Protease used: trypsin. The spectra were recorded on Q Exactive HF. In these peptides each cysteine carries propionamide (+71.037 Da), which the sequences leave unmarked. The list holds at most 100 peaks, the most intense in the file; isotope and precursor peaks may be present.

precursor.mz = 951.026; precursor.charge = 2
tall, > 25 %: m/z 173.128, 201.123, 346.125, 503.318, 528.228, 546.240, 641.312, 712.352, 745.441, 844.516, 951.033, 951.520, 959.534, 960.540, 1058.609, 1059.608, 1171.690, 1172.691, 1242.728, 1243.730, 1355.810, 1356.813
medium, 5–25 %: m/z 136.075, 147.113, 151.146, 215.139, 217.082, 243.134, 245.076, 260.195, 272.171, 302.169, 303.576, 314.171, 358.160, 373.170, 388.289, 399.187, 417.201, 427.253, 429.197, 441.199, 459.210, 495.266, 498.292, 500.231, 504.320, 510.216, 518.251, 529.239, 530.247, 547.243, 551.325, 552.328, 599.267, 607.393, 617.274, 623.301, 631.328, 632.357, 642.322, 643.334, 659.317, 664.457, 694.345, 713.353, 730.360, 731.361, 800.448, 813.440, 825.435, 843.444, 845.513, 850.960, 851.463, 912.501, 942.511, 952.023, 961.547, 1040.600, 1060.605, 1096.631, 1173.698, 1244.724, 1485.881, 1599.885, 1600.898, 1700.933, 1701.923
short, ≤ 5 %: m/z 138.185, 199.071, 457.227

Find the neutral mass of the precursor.
Multiplying (m/z − 1.00728) by 2 gives a neutral mass of 1900.037 Da.

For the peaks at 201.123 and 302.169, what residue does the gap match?
For a gap of 101.046, the match is threonine (T), with residue mass 101.048.

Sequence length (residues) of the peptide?
17 residues long.

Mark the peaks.
* 1242.73 = y11
* 1058.61 = y9
* 1171.69 = y10
* 959.53 = y8
* 1243.73 = y11 M+1
* 173.13 = a2
* 1172.69 = y10 M+1
* 201.12 = b2
* 712.35 = b7-H2O
* 1059.61 = y9 M+1
* 528.23 = b5-H2O
* 960.54 = y8 M+1
* 844.52 = y7
* 1356.81 = y12 M+1
* 1355.81 = y12
* 346.13 = int. TDE
* 641.31 = b6-H2O
* 503.32 = y4
* 546.24 = b5
* 745.44 = y6
* 388.29 = y3
* 730.36 = b7
* 632.36 = y5
* 358.16 = int. DEL
* 217.08 = int. TD
* 459.21 = int. LTDE
* 942.51 = b9
* 1599.89 = y14
* 851.46 = y15++ M+1
* 843.44 = b8
* 845.51 = y7 M+1
* 399.19 = b4-H2O
* 1244.72 = y11 M+2
* 713.35 = b7-H2O M+1
* 245.08 = int. DE
* 1600.90 = y14 M+1
* 659.32 = b6
* 302.17 = b3
* 642.32 = b6-H2O M+1
* 147.11 = y1
* 417.20 = b4
* 825.44 = b8-H2O
* 429.20 = int. DELA
* 1173.70 = y10 M+2
* 314.17 = int. ELA
* 850.96 = y15++
* 427.25 = int. ELAL
* 631.33 = a6
* 731.36 = b7 M+1
* 243.13 = int. EL
* 547.24 = b5 M+1
* 1701.92 = y15 M+1
* 260.20 = y2
* 1700.93 = y15
* 1060.61 = y9 M+2
* 1040.60 = y9-H2O
* 373.17 = int. EDK
* 504.32 = y4 M+1
* 800.45 = y14++
* 215.14 = int. LT
* 961.55 = y8 M+2
* 457.23 = int. DVLE
* 199.07 = int. TD-H2O

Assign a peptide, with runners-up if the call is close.
SLTDELALVDVLEDKLK
Confidence: very high
Other contenders: none in contention

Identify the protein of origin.
L-lactate dehydrogenase B chain (LDHB, Q5E9B1), residues 44 to 60; the same sequence is also encoded elsewhere (other genes: 1).

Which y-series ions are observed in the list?
y1, y2, y3, y4, y5, y6, y7, y8, y9, y10, y11, y12, y14 and y15.

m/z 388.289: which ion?
The annotation at m/z 388.289 is y3, which stands for the last 3 residues (KLK), charge 1+.